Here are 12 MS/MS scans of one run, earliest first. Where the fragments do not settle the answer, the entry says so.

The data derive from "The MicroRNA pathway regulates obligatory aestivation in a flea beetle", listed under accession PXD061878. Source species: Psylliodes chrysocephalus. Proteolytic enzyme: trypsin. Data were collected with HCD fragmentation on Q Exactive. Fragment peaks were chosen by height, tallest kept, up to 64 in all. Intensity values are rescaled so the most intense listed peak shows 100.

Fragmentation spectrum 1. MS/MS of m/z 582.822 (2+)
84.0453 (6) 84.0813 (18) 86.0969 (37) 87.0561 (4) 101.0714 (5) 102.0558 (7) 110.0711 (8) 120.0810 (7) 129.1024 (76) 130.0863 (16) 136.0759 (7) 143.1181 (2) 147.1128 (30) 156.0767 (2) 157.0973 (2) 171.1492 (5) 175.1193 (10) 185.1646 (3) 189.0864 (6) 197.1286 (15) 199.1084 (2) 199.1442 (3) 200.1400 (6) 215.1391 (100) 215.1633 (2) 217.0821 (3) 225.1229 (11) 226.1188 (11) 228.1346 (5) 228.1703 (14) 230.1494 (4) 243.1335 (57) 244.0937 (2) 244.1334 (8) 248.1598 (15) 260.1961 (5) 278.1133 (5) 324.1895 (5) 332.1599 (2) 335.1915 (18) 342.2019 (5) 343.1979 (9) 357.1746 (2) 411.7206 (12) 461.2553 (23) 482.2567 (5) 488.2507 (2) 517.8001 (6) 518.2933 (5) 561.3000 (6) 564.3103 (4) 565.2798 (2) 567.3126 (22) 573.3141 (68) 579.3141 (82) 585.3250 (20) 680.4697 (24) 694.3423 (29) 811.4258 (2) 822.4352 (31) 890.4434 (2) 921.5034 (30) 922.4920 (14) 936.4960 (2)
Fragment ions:
- y1 +K, 147.1128
- y2 +T, 248.1598
- y3 +S, 335.1915
- y4 +F, 482.2567
- y5 +P, 579.3141
- y6 +D, 694.3423
- y7 +K, 822.4352
- y7++, 411.7206
- y8 +V, 921.5034
- y8++, 461.2553
- y9++ +I, 517.8001
- b2 +EI, 243.1335
- b3 +V, 342.2019
- b5 +KD, 585.3250
- y1-H2O, 129.1024
- y1-NH3, 130.0863
- y2-H2O, 230.1494
- y5-H2O, 561.3000
- b2-H2O, 225.1229
- b3-H2O, 324.1895
- b5-H2O, 567.3126
- a1, 102.0558
- a2, 215.1391
- precursor-H2O++, 573.3141
- int. ST, 189.0864
- int. VK, 228.1703
- int. PFS, 332.1599
- int. VKD, 343.1979
- int. KDPF, 488.2507
- Imm-E-H2O, 84.0453
- Imm-K-NH3, 84.0813
- Imm-L/I, 86.0969
- Imm-F, 120.0810
ID: EIVKDPFSTK isolated at M+1 [very strong]
Theoretical neutral mass: 1162.6234 Da | Share of listed intensity explained: 82% | Measured neutral mass: 1163.629 Da (M+1 peak)

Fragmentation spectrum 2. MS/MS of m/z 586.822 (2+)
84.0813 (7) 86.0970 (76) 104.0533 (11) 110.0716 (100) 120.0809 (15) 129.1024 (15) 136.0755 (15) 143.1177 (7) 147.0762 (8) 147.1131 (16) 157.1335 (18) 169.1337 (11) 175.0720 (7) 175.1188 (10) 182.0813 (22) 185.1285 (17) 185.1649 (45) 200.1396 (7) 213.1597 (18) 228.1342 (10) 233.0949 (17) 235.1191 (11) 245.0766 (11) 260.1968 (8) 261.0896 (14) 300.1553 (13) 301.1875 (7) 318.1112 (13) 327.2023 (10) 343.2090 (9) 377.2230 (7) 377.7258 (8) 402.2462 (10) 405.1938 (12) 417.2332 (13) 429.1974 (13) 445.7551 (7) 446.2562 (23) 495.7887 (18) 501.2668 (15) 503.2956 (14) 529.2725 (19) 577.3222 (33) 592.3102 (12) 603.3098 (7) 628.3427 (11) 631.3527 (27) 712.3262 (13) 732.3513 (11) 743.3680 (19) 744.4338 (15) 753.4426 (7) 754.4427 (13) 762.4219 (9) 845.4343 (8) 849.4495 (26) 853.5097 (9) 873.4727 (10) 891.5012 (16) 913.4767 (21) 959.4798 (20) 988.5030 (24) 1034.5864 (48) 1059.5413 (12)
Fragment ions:
- y1 +R, 175.1188
- y4 +GLG, 402.2462
- y5 +T, 503.2956
- y6 +Q, 631.3527
- y7 +I, 744.4338
- y8 +E, 873.4727
- y9 +D, 988.5030
- y10 +A, 1059.5413
- b2 +IA, 185.1285
- b3 +D, 300.1553
- b4 +E, 429.1974
- a2, 157.1335
- int. GLG, 228.1342
- Imm-L/I, 86.0970
ID: IADEIQTGLGR [strong]
Theoretical neutral mass: 1171.6197 Da | Share of listed intensity explained: 25% | Measured neutral mass: 1171.629 Da

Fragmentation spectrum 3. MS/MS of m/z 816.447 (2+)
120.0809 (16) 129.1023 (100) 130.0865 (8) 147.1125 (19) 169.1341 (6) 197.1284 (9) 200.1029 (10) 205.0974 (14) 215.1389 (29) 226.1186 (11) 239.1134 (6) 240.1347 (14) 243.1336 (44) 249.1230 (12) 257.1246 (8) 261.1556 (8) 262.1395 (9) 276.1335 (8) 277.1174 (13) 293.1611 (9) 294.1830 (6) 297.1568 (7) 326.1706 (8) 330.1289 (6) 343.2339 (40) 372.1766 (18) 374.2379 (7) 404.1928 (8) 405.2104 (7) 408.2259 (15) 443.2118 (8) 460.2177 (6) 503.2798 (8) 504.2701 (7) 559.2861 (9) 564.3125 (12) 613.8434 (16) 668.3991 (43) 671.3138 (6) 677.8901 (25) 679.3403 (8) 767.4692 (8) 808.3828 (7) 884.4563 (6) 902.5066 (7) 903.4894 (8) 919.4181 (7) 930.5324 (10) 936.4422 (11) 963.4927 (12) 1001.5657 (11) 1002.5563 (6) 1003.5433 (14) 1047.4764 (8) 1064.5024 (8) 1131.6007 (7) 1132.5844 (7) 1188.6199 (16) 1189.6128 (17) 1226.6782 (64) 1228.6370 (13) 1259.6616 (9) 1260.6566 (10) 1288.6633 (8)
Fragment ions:
- y1 +K, 147.1125
- y3 +PV, 343.2339
- y6 +PVE, 668.3991
- y7 +V, 767.4692
- y8 +Y, 930.5324
- y9 +A, 1001.5657
- y11 +PQ, 1226.6782
- y11++, 613.8434
- y12++ +K, 677.8901
- b2 +FE, 277.1174
- b3 +K, 405.2104
- b8, 963.4927
- b11 +PVE, 1288.6633
- y1-H2O, 129.1023
- y1-NH3, 130.0865
- a2, 249.1230
- a11, 1260.6566
- int. PQA, 297.1568
- int. PVE, 326.1706
- int. PQAY, 460.2177
- int. PQAYV, 559.2861
- Imm-F, 120.0809
ID: FEKPQAYVPVEPVK isolated at M+1 [very strong]
Theoretical neutral mass: 1629.8766 Da | Share of listed intensity explained: 50% | Measured neutral mass: 1630.879 Da (M+1 peak)

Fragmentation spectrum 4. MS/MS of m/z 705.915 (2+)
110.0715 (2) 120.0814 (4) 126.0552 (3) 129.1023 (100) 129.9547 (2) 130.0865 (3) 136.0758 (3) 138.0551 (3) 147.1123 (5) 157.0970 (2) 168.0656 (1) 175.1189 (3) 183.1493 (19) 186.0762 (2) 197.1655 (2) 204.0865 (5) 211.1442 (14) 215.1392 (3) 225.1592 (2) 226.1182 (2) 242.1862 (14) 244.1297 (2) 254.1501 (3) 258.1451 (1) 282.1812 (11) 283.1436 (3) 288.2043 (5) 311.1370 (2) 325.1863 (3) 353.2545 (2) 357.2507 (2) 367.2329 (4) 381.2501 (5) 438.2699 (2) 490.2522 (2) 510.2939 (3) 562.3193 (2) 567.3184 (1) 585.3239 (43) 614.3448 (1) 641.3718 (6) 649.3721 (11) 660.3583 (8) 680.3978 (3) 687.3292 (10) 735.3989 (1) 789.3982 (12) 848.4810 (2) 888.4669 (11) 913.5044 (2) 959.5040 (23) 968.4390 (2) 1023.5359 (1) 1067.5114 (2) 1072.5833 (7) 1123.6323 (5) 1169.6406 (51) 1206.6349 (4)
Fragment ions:
- y1 +K, 147.1123
- y4 +S[+27.9949]VE, 490.2522
- y6 +GL, 660.3583
- y7 +E, 789.3982
- y8 +V, 888.4669
- y9 +A, 959.5040
- y10 +L, 1072.5833
- y11 +P, 1169.6406
- y11++, 585.3239
- y12++ +K, 649.3721
- b2 +IK, 242.1862
- y1-H2O, 129.1023
- y1-NH3, 130.0865
- y2-H2O, 258.1451
- b2-NH3, 225.1592
- b7-H2O++, 367.2329
- b10-NH3++, 510.2939
- int. PL-CO, 183.1493
- int. PL, 211.1442
- int. PLA, 282.1812
- int. PLAV, 381.2501
ID: IKPLAVEGLS[+27.9949]VEK [strong]
Theoretical neutral mass: 1409.8130 Da | Share of listed intensity explained: 77% | Measured neutral mass: 1409.815 Da

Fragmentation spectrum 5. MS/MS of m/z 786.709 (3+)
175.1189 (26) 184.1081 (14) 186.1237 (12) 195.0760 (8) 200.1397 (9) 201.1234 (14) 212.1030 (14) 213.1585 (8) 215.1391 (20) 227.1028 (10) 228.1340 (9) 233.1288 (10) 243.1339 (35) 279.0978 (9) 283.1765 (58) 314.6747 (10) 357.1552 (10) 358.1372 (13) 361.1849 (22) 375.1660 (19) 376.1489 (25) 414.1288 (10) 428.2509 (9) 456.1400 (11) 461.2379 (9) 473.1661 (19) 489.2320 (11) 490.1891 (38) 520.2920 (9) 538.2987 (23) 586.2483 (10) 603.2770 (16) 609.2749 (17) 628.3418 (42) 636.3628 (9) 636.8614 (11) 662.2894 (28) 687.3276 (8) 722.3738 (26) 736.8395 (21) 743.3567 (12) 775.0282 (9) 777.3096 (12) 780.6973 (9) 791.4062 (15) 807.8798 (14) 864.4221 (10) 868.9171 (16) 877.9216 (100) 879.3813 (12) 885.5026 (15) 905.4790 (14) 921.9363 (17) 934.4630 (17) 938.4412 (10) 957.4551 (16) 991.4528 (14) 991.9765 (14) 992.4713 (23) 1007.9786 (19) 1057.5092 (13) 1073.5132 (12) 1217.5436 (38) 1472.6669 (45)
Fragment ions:
- y1 +R, 175.1189
- y3 +AD, 361.1849
- y5 +WD, 662.2894
- y6 +D, 777.3096
- y8 +IT, 991.4528
- y10 +PE, 1217.5436
- y10++, 609.2749
- y13 +PGT, 1472.6669
- y13++, 736.8395
- y16++ +PGK, 877.9216
- y17++ +I, 934.4630
- y18++ +D, 991.9765
- y19++ +Y, 1073.5132
- b2 +NP, 212.1030
- b3 +Y, 375.1660
- b4 +D, 490.1891
- b5 +I, 603.2770
- y16-H2O++, 868.9171
- b2-NH3, 195.0760
- b3-H2O, 357.1552
- b3-NH3, 358.1372
- b4-NH3, 473.1661
- b5-NH3, 586.2483
- a2, 184.1081
- precursor-NH3+++, 780.6973
- int. GK, 186.1237
- int. IT, 215.1391
- int. PE, 227.1028
- int. EI, 243.1339
- int. YD, 279.0978
- int. PGK, 283.1765
- int. PYD, 376.1489
- int. PYDI, 489.2320
- int. PGKPGT, 538.2987
- y18++ isotope, 992.4713
ID: NPYDIPGKPGTPEITDWDADR isolated at M+1 [very strong]
Theoretical neutral mass: 2356.0972 Da | Share of listed intensity explained: 67% | Measured neutral mass: 2357.105 Da (M+1 peak)

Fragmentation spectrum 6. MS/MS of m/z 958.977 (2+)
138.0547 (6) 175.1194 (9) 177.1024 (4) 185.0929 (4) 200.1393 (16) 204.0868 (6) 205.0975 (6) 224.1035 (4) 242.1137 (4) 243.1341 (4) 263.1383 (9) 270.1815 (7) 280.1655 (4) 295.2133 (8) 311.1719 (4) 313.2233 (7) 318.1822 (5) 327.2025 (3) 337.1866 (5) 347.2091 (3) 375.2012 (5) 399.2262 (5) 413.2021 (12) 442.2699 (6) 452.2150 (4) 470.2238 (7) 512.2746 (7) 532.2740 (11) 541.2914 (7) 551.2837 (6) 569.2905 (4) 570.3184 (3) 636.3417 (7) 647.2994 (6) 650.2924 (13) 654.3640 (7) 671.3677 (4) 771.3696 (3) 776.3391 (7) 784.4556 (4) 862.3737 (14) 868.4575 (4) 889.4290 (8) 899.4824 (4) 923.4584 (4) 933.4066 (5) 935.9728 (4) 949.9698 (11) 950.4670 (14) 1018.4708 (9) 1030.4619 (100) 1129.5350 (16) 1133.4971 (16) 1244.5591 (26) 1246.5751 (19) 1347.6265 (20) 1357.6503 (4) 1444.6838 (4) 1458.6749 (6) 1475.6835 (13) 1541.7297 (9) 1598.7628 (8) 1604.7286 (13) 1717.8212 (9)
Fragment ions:
- y1 +R, 175.1194
- y4 +S[+27.9949]LE, 532.2740
- y5 +D, 647.2994
- y6 +E, 776.3391
- y7 +L, 889.4290
- y8 +E, 1018.4708
- y9 +D, 1133.4971
- y10 +L, 1246.5751
- y11 +T, 1347.6265
- y12 +Q, 1475.6835
- y13 +E, 1604.7286
- y14 +L, 1717.8212
- y15++ +K, 923.4584
- b2 +AK, 200.1393
- b3 +L, 313.2233
- b4 +E, 442.2699
- b5 +Q, 570.3184
- b6 +T, 671.3677
- b7 +L, 784.4556
- b8 +D, 899.4824
- y12-NH3, 1458.6749
- b3-H2O, 295.2133
- precursor-H2O++, 949.9698
- precursor-NH3++, 950.4670
ID: AKLEQTLDELEDS[+27.9949]LER [strong]
Theoretical neutral mass: 1915.9375 Da | Share of listed intensity explained: 39% | Measured neutral mass: 1915.939 Da

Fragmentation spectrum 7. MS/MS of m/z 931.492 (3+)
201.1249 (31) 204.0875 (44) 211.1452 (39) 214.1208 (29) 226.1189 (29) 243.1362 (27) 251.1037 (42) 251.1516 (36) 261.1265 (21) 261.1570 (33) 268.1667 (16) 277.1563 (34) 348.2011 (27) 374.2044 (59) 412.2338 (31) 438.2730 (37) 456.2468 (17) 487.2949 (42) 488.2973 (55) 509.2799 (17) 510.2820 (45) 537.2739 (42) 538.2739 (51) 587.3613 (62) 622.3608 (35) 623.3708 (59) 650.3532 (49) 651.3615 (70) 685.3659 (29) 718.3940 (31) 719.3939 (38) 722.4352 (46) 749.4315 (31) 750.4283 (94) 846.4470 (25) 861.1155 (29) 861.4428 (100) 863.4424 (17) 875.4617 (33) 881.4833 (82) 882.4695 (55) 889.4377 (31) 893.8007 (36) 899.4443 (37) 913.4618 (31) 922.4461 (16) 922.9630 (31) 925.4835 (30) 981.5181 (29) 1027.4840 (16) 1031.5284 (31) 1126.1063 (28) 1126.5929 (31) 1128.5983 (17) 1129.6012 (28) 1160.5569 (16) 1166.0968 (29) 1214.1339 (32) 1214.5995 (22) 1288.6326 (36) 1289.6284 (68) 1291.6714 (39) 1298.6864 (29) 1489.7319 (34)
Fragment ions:
- y3 +HQK, 412.2338
- y19++, 1166.0968
- y21+++ +HL, 861.1155
- b2 +IP, 211.1452
- b3 +H, 348.2011
- b15++, 899.4443
- y20-NH3++, 1214.1339
- precursor-NH3+++, 925.4835
- y21+++ isotope, 861.4428
ID: IPHLYEGDLMKEEELLGWLLHQK isolated at M+1 [very weak]
Measured neutral mass: 2791.454 Da (M+1 peak)

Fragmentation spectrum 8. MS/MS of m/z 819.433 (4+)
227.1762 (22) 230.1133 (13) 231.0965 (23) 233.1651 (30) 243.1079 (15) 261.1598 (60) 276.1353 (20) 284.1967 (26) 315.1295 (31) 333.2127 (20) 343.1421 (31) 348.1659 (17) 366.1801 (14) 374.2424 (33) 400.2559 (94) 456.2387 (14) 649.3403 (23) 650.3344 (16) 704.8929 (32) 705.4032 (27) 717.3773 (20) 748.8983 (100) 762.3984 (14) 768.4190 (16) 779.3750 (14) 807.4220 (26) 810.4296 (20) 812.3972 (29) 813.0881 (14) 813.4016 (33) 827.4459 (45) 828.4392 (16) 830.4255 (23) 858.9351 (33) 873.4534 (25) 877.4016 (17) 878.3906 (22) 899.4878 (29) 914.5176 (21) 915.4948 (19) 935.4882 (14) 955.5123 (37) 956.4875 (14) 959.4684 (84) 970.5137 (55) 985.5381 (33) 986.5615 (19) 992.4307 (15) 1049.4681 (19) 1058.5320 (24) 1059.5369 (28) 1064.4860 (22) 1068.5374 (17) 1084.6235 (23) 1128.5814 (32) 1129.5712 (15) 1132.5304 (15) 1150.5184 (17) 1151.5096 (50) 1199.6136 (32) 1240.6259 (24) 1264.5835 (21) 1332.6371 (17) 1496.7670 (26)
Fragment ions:
- y8, 873.4534
- y9 +P, 970.5137
- y11 +SA, 1128.5814
- y12 +A, 1199.6136
- y15 +PTV, 1496.7670
- y15++, 748.8983
- y16++ +Y, 830.4255
- y17++ +G, 858.9351
- y18++ +I, 915.4948
- b2 +FL, 261.1598
- b9, 914.5176
- b10 +A, 985.5381
- b11 +V, 1084.6235
- a2, 233.1651
- int. ASA, 230.1133
- int. ANG, 243.1079
ID: FLAGVQNLAAVC[+57.0215]LSIGYPTVASAPHSIANGFK isolated at M+1 [strong]
Theoretical neutral mass: 3272.7016 Da | Share of listed intensity explained: 31% | Measured neutral mass: 3273.703 Da (M+1 peak)

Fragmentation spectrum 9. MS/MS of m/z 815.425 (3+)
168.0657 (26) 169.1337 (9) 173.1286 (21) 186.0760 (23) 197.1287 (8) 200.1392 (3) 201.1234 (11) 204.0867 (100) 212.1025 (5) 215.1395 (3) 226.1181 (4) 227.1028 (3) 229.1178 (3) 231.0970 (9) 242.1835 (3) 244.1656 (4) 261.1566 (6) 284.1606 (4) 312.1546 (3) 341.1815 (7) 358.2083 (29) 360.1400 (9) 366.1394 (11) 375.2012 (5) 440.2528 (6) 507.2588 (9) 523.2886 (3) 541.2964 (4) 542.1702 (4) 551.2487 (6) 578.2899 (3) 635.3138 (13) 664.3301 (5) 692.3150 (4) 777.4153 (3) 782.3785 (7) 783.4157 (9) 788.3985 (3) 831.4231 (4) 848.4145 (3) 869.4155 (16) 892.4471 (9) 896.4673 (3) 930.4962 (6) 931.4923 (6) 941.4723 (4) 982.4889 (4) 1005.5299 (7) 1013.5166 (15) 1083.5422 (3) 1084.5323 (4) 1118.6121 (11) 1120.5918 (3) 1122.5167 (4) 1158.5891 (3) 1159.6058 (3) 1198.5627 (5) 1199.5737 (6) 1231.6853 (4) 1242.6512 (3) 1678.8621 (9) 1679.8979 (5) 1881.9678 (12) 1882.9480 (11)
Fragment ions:
- y2 +NK, 261.1566
- y3 +P, 358.2083
- y5 +GY, 578.2899
- y6 +G, 635.3138
- y7 +F, 782.3785
- y8 +S, 869.4155
- y9 +I, 982.4889
- y10 +T, 1083.5422
- y11 +D, 1198.5627
- b2 +TV, 201.1234
- b6, 541.2964
- y3-NH3, 341.1815
- y16-H2O++, 892.4471
- y17-H2O, 1882.9480
- b6-H2O, 523.2886
- a2, 173.1286
- int. PVS, 284.1606
- y11 isotope, 1199.5737
ID: TVPVSGVTLEFIDTISFGGYPNK isolated at M+3 [very strong]
Theoretical neutral mass: 2440.2526 Da | Share of listed intensity explained: 29% | Measured neutral mass: 2443.253 Da (M+3 peak)

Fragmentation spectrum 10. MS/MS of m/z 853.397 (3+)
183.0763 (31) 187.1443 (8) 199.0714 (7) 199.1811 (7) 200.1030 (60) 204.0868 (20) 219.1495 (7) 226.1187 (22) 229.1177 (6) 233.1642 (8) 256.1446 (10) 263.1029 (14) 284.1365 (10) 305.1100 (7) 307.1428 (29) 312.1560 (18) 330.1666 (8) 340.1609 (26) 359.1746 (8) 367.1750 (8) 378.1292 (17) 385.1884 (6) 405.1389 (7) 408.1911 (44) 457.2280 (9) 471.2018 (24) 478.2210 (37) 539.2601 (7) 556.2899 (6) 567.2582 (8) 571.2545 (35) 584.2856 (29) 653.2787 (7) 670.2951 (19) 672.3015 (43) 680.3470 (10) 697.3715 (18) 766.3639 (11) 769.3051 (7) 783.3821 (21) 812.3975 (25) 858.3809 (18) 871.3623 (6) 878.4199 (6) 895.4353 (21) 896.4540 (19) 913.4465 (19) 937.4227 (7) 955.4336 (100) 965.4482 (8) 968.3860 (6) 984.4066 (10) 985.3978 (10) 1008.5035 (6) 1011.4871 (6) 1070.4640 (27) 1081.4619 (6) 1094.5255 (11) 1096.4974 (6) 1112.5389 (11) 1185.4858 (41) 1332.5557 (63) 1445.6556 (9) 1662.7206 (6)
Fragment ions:
- y2 +C[+57.0215]K, 307.1428
- y3 +T, 408.1911
- y4 +Y, 571.2545
- y5 +T, 672.3015
- y6 +W, 858.3809
- y7 +P, 955.4336
- y7++, 478.2210
- y8 +D, 1070.4640
- y9 +D, 1185.4858
- y10 +F, 1332.5557
- b2 +AQ, 200.1030
- b5 +PQN, 539.2601
- b6 +M, 670.2951
- b7 +L, 783.3821
- b9 +LD, 1011.4871
- b10 +T, 1112.5389
- y7-H2O, 937.4227
- b2-NH3, 183.0763
- b10-H2O, 1094.5255
- int. QP, 226.1187
- int. LD, 229.1177
- int. PW-CO, 256.1446
- int. FD, 263.1029
- int. PW, 284.1365
- int. LDT-H2O, 312.1560
- int. LDT, 330.1666
- int. PQN, 340.1609
- int. NML, 359.1746
- int. PWT-H2O, 367.1750
- int. FDD, 378.1292
- int. PWT, 385.1884
- int. PQNM, 471.2018
- int. PQNML, 584.2856
- int. PQNMLL, 697.3715
ID: AQPQNMLLDTLFDDPWTYTC[+57.0215]K isolated at M+1 [very strong]
Theoretical neutral mass: 2556.1665 Da | Share of listed intensity explained: 74% | Measured neutral mass: 2557.169 Da (M+1 peak)

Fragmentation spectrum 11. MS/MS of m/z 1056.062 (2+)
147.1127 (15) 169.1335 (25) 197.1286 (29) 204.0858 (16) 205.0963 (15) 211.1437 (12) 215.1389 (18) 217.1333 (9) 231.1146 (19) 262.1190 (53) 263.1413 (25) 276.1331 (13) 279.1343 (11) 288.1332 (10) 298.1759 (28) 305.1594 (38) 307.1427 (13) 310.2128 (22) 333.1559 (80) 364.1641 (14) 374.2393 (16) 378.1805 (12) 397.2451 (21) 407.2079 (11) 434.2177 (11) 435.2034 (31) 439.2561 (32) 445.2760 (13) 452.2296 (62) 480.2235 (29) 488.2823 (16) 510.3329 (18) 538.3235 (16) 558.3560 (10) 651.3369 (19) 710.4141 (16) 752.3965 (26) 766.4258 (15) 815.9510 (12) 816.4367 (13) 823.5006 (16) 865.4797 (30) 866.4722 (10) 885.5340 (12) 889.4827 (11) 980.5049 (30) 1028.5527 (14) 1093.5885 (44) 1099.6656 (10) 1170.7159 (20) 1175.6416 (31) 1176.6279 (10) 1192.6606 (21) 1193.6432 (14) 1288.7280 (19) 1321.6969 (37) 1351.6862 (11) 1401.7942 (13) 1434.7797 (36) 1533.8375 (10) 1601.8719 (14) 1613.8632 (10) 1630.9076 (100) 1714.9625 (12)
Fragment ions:
- y1 +K, 147.1127
- y3 +NL, 374.2393
- y4 +N, 488.2823
- y5 +Y, 651.3369
- y6 +T, 752.3965
- y7 +L, 865.4797
- y8 +D, 980.5049
- y9 +L, 1093.5885
- y10 +V, 1192.6606
- y11 +E, 1321.6969
- y12 +L, 1434.7797
- y13 +V, 1533.8375
- y14 +P, 1630.9076
- y14++, 815.9510
- y15++ +F, 889.4827
- b2 +GF, 205.0963
- b3 +G, 262.1190
- b4 +A, 333.1559
- b5 +F, 480.2235
- y10-NH3, 1175.6416
- y14-NH3, 1613.8632
- a4, 305.1594
- a5, 452.2296
- int. PV-CO, 169.1335
- int. PV, 197.1286
- int. LT, 215.1389
- int. FGA, 276.1331
- int. PVL, 310.2128
- int. PVLE, 439.2561
- int. PVLEV, 538.3235
ID: GFGAFPVLEVLDLTYNNLK isolated at M+1 [very strong]
Theoretical neutral mass: 2109.1146 Da | Share of listed intensity explained: 64% | Measured neutral mass: 2110.109 Da (M+1 peak)

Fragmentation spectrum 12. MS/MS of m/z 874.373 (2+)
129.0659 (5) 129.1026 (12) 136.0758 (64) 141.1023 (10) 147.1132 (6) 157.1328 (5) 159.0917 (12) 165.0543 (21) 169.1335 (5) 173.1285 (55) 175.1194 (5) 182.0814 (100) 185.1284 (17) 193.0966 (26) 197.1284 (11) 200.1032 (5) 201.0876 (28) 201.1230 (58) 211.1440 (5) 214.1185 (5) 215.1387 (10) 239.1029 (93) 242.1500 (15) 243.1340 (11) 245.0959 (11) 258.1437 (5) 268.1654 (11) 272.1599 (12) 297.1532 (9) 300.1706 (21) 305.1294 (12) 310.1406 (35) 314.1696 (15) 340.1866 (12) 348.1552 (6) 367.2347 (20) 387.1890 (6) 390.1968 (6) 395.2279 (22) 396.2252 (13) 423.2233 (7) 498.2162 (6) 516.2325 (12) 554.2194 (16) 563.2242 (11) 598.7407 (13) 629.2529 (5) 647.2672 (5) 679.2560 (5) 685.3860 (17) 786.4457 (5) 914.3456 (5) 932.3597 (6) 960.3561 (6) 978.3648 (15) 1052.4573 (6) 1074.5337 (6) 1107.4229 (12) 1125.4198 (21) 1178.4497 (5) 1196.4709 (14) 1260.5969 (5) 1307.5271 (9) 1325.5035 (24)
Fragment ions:
- y1 +Y, 182.0814
- y2 +G, 239.1029
- y3 +A, 310.1406
- y4 +L, 423.2233
- b2 +SL, 201.1230
- b3 +A, 272.1599
- b4 +D, 387.1890
- b5 +E, 516.2325
- b6 +M, 647.2672
- b9 +DS[+27.9949]T, 978.3648
- b10 +F, 1125.4198
- b11 +A, 1196.4709
- b12 +E, 1325.5035
- b5-H2O, 498.2162
- b6-H2O, 629.2529
- b9-H2O, 960.3561
- b10-H2O, 1107.4229
- b11-H2O, 1178.4497
- b12-H2O, 1307.5271
- a2, 173.1285
- int. AG, 129.0659
- int. LA-CO, 157.1328
- int. LA, 185.1284
- int. AE, 201.0876
- int. EL-CO, 215.1387
- int. LAG, 242.1500
- int. EL, 243.1340
- int. AEL, 314.1696
- int. FAE, 348.1552
- Imm-Y, 136.0758
ID: SLADEMDS[+27.9949]TFAELAGY [moderate] / SLADEMDST[+27.9949]FAELAGY [very weak]
Measured neutral mass: 1746.731 Da